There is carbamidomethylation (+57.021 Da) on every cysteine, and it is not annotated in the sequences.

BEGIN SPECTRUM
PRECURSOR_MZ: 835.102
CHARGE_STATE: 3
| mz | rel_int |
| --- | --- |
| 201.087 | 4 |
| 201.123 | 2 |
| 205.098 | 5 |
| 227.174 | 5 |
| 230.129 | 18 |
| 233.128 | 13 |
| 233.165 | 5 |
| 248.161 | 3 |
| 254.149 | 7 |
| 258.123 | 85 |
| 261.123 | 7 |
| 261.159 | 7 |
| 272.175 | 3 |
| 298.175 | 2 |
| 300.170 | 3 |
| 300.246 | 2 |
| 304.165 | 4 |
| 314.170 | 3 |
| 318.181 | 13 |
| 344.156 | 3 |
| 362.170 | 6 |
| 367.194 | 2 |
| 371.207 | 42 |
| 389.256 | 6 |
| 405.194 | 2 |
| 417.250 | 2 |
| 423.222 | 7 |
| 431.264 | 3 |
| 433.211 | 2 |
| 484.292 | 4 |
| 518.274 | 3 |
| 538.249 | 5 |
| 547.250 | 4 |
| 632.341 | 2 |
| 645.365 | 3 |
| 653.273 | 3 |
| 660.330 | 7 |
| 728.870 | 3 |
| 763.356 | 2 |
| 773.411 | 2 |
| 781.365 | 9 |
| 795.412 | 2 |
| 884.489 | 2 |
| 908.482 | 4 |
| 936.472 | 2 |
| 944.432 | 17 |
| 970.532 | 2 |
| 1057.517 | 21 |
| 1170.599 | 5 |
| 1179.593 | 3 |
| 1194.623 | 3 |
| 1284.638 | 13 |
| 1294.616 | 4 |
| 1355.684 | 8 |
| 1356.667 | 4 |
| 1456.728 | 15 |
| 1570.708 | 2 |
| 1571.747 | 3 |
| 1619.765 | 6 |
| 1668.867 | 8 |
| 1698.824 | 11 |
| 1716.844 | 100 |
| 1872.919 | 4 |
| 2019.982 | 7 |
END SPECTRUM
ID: AWLIFGVPYTANILYKDDFEK
Confidence: high, 99%
Molecular formula: C122H175N25O32
Explained intensity: 86%
Backbone bonds with an ion: 16 of 20
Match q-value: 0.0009
Protein match: Ferredoxin--NADP reductase (petH, P31973)
Residues whose order the peaks leave open: A1-W2, G6-V7, F19-K21
Peak labels: 205.10 -> internal FG, 227.17 -> internal LI, 230.13 -> a2, 233.13 -> internal PY-CO, 233.17 -> internal IF-CO, 254.15 -> internal GVP, 258.12 -> b2, 261.12 -> internal PY, 261.16 -> internal IF, 272.18 -> internal WL-CO, 300.17 -> internal WL, 304.17 -> internal FGV, 318.18 -> internal IFG, 362.17 -> internal PYT, 371.21 -> b3, 417.25 -> internal IFGV, 423.22 -> y3, 431.26 -> internal LIFG, 484.29 -> b4, 538.25 -> y4, 547.25 -> internal PYTAN, 653.27 -> y5, 660.33 -> internal PYTANI, 728.87 -> y12²⁺, 763.36 -> y6-H2O, 781.37 -> y6, 884.49 -> b8, 944.43 -> y7, 1057.52 -> y8, 1170.60 -> y9, 1284.64 -> y10, 1355.68 -> y11, 1456.73 -> y12, 1619.77 -> y13, 1698.82 -> y14-H2O, 1716.84 -> y14, 1872.92 -> y16, 2019.98 -> y17

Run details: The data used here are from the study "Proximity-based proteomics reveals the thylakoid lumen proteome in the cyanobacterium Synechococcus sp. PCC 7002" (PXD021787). The study covers Synechococcus sp. and Picosynechococcus sp. PCC 7002. Sample details: strain: PCC 7002; material: cells; medium: A+ medium, 37 °C, continuous light; treatment: biotin-phenol 2.5 mM 30 min then H2O2 10 mM 1 min (APEX2 labelling); extract: streptavidin enrichment of biotinylated proteins, on-bead trypsin digest. Digest: trypsin. The data come from Q Exactive HF-X. Multiply charged fragments may be listed at their singly charged m/z, since the data were charge-deconvoluted.